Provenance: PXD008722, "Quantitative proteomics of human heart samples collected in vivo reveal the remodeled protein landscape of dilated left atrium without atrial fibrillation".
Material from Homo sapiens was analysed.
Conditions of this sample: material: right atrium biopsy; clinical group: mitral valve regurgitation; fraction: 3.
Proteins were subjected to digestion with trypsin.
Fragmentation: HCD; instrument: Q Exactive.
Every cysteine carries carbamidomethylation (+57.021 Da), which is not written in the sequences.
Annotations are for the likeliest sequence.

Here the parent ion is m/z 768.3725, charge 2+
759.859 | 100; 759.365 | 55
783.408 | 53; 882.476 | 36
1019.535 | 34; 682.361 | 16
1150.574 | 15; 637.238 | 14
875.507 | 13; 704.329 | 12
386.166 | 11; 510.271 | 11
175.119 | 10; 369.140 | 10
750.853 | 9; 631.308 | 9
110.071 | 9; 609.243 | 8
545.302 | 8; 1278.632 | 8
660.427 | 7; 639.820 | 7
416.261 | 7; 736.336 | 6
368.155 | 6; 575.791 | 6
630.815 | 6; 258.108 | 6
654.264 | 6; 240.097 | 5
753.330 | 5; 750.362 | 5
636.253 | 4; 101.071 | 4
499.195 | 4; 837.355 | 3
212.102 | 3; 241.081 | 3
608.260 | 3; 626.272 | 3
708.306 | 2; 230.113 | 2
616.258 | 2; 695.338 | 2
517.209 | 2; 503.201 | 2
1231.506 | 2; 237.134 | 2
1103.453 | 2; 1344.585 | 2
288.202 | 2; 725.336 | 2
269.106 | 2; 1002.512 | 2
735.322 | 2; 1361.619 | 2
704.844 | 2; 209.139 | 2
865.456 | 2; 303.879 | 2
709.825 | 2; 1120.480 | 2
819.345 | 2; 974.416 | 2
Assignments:
mz,ion
175.119,y1 +R
288.202,y2 +I
416.261,y3 +Q
545.302,y4 +E
682.361,y5 +H
783.408,y6 +T
882.476,y7 +V
1019.535,y8 +H
510.271,y8^2
1150.574,y9 +M
575.791,y9^2
1278.632,y10 +Q
639.820,y10^2
258.108,b2 +QE
386.166,b3 +Q
517.209,b4 +M
654.264,b5 +H
753.330,b6 +V
1120.480,b9 +THE
1361.619,b11 +QI
865.456,y7-NH3
1002.512,y8-NH3
630.815,y10-H2O^2
631.308,y10-NH3^2
695.338,y11-H2O^2
240.097,b2-H2O
241.081,b2-NH3
368.155,b3-H2O
369.140,b3-NH3
499.195,b4-H2O
636.253,b5-H2O
637.238,b5-NH3
735.322,b6-H2O
837.355,b7-NH3
974.416,b8-NH3
1103.453,b9-NH3
1231.506,b10-NH3
616.258,b10-NH3^2
1344.585,b11-NH3
101.071,a1
230.113,a2
626.272,a5
725.336,a6
759.365,prec-H2O^2
759.859,prec-NH3^2
209.139,internal HV-CO
237.134,internal HV
269.106,internal MH
110.071,imm H
Interpretation: QEQMHVTHEQIR [99%]
PTMs: none
Chemical formula: C63H102N22O21S
Calculated mass: 1534.7311 Da
Mass error: -0.4 ppm
Share of listed intensity explained: 87%
Cleavages seen: 10 of 11
Protein: Titin (TTN, Q8WZ42)
Residues: 503-514
Species: Homo sapiens
Observed mass: 1534.730 Da
Residues whose order the peaks leave open: Q1-E2